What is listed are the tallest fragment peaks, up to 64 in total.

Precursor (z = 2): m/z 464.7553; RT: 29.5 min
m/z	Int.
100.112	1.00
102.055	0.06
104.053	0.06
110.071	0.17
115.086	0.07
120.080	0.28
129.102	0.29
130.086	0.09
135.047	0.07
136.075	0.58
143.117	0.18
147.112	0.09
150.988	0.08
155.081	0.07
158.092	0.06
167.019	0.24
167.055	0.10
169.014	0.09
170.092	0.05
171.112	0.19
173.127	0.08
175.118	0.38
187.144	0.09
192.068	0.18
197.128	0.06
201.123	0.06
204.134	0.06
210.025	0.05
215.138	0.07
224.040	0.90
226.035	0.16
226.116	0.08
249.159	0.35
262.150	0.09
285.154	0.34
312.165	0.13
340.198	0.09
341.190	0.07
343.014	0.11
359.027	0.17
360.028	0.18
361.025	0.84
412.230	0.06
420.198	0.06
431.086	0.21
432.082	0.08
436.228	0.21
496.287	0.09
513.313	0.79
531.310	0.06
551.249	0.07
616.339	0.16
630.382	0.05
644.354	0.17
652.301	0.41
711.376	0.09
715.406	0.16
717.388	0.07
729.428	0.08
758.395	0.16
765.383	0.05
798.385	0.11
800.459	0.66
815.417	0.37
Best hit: LGNMPQIR, probability 0.99
Calculated monoisotopic mass: 927.4960 Da
Precursor mass error: +0.0 ppm
Matched intensity: 23%
Backbone bonds with an ion: 5 of 7
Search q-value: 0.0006
Order not fixed by the main ion series: P5-I7
Marked peaks: {"104.053": "Imm-M", "143.117": "a2", "158.092": "y1-NH3", "171.112": "b2", "175.118": "y1", "285.154": "b3", "496.287": "y4-NH3", "513.313": "y4", "644.354": "y5", "758.395": "y6", "798.385": "y7-NH3", "815.417": "y7"}

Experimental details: The sample was digested using trypsin. Mass spectrometer used: Q Exactive HF.